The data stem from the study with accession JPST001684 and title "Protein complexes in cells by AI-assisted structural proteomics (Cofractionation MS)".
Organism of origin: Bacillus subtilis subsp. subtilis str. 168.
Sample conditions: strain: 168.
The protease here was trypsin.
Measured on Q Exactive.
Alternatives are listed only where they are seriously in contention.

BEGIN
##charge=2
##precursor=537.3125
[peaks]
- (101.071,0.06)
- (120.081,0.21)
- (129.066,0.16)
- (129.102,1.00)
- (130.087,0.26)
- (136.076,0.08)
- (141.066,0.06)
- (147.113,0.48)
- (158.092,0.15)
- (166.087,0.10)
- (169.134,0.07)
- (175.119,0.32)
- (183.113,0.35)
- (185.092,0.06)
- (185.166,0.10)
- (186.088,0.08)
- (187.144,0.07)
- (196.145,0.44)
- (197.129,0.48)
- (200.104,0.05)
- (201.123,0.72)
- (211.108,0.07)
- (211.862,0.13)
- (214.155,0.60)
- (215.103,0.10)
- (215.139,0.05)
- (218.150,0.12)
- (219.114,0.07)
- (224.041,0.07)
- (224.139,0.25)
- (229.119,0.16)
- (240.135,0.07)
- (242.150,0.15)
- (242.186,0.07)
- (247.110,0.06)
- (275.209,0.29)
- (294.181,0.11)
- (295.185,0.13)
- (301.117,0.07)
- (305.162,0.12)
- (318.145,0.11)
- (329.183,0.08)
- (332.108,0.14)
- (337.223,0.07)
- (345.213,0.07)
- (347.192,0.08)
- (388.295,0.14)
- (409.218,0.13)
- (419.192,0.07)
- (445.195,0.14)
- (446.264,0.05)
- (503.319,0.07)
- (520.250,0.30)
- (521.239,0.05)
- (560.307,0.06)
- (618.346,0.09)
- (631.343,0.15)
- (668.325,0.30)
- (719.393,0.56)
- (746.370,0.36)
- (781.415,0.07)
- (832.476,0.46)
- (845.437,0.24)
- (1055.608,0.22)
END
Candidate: QIITDDIKK, probability 99%
Modified residues: none | Precursor error: -2.2 ppm | Intensity explained: 43% | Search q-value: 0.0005 | Organism: Bacillus subtilis
Fragment assignments: a1 101.071; y1-H2O 129.102; y1-NH3 130.087; y1 147.113; a2 214.155; b2-H2O 224.139; b2 242.150; y2 275.209; TDD internal 332.108; b3-H2O 337.223; y3 388.295; ITDD internal 445.195; y4 503.319; y5 618.346; b6-H2O 668.325; y6 719.393; b7-H2O 781.415; y7 832.476